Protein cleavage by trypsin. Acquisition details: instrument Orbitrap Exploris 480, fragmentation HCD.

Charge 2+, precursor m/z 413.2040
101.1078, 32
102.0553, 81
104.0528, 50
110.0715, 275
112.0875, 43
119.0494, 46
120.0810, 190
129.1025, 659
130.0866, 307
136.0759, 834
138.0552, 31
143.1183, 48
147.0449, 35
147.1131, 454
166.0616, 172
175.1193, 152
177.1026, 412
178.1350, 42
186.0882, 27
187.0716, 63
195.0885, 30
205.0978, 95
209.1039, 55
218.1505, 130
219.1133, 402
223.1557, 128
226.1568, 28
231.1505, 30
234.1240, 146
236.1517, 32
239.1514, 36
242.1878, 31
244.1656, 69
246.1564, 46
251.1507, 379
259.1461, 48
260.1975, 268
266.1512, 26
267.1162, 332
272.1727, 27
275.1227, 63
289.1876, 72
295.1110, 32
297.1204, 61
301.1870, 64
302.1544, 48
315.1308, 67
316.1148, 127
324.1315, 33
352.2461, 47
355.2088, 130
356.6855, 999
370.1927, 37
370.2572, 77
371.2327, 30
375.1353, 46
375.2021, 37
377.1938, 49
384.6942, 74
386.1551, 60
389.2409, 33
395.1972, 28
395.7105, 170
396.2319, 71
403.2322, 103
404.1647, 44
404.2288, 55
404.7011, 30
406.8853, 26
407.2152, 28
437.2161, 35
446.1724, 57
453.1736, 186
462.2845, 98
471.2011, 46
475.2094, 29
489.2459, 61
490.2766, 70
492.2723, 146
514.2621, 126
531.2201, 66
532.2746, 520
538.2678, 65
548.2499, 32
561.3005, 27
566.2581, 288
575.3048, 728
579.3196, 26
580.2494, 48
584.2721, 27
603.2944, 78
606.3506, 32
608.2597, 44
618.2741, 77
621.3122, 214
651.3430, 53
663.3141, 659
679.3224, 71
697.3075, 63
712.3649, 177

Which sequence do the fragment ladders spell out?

Since the precursor at m/z 413.2040 has charge 2+, its neutral mass is 824.393 Da.

y series, read from the C-terminus, beginning at water plus a proton (19.018):
y1 147.1131: +128.0953 = K
y2 218.1505: +71.0374 = A
y3 355.2088: +137.0583 = H
y4 492.2723: +137.0635 = H
y5 621.3122: +129.0399 = E
Intact peptide (MH+) less the final y ion: 204.09 = possibly F + G

In the b series, reading runs from the N-terminus and begins at a proton (1.007):
b2 205.0978: +204.0905 = possibly F + G
b4 471.2011: +266.1033 = possibly E + H
b5 608.2597: +137.0586 = H
From the last b ion to the whole peptide (MH+ - H2O): 199.13 = possibly A + K

So far the sequence reads {204.0905}EHHAK, with masses in place of the unread parts.

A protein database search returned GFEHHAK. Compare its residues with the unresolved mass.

The gap of 204.0905 is GF, calculated 204.090.
The whole peptide comes to 824.393 Da, against 824.393 measured.

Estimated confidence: 99%
Assignments:
101.1078 imm(K)
102.0553 imm(E)
110.0715 imm(H)
120.0810 imm(F)
129.1025 y1-H2O
130.0866 y1-NH3
147.1131 y1
177.1026 a2
205.0978 b2
218.1505 y2
302.1544 y5-H2O 2+
355.2088 y3
384.6942 y6 2+
471.2011 b4
475.2094 internal EHHA
492.2723 y4
608.2597 b5
621.3122 y5